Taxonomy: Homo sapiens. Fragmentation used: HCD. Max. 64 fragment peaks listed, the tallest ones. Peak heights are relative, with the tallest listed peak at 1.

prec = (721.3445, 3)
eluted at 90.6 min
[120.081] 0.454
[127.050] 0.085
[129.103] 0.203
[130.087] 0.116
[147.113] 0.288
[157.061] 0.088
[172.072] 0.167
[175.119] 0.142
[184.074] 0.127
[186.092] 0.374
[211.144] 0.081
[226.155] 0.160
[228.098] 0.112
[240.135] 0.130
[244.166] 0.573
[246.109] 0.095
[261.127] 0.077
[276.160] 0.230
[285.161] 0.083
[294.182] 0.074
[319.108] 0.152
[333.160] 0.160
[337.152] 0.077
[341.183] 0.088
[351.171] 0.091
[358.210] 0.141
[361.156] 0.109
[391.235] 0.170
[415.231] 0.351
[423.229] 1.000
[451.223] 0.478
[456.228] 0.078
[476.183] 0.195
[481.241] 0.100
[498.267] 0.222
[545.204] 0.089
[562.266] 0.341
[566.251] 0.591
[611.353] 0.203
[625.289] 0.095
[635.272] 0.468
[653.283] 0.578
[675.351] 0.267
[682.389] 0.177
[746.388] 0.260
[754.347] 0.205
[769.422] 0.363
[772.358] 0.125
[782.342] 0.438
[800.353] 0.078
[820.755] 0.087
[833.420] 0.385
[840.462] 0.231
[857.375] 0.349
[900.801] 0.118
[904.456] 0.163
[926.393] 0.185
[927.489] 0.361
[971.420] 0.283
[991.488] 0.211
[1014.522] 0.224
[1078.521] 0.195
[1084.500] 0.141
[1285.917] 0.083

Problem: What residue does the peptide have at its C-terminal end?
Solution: That is lysine (K).

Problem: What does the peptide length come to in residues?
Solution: The peptide has 20 residues.

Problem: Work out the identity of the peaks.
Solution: immonium F 120.081, y1-H2O 129.103, y1-NH3 130.087, y1 147.113, y2-H2O 226.155, int(SSA-H2O) 228.098, y2 244.166, int(SSA) 246.109, int(M[Oxidation]GN) 319.108, y3-NH3 341.183, y3 358.210, y4 415.231, y5-CH4SO 498.267, y5 562.266, y6-CH4SO 611.353, y6 675.351, y7-CH4SO 682.389, y7 746.388, y8-CH4SO 769.422, y8 833.420, y9-CH4SO 840.462, y9 904.456, y10-CH4SO 927.489, y10 991.488, y11-CH4SO 1014.522, y11 1078.521

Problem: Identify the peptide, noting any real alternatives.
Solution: RFFDSFGNLSSASAIM[Oxidation]GNPK 0.90

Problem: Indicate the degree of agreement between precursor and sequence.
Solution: Compared with the calculated m/z (721.3494), the error amounts to -6.7 ppm.

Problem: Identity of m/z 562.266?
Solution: The ion at m/z 562.266 is y5, corresponding to the last 5 residues (MGNPK), charge 1+.

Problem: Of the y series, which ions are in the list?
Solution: y1, y2, y3, y4, y5, y6, y7, y8, y9, y10 and y11.